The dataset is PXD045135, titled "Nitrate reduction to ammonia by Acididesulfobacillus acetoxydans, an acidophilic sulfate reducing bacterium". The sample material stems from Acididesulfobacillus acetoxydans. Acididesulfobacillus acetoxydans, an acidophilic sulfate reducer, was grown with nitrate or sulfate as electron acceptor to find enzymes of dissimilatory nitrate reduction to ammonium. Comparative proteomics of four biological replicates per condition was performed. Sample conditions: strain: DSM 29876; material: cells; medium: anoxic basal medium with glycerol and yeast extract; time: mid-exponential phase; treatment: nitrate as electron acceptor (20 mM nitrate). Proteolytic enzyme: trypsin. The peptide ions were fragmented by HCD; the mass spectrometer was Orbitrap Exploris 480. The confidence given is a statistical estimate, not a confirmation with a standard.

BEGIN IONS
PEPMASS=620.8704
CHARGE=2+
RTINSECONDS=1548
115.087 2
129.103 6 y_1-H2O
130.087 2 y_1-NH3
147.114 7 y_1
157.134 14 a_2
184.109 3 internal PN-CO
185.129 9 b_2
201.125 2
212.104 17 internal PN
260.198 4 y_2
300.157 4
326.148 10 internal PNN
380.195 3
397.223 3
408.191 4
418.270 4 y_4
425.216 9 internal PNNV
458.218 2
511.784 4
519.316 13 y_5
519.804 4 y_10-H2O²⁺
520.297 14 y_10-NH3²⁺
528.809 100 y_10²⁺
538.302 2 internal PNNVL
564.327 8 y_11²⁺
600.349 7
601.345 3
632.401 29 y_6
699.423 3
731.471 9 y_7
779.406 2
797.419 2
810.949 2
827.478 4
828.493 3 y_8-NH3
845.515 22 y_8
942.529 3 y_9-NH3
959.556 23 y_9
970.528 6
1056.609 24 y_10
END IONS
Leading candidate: LAPNNVLTSALK (prob. 99%)
Precursor error: +6.1 ppm
Explained intensity: 86%
Backbone bonds with an ion: 10 of 11
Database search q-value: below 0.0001
From protein: Basic membrane protein (DEACI_0588, A0A8S0XX55)
Order not fixed by the main ion series: S9-A10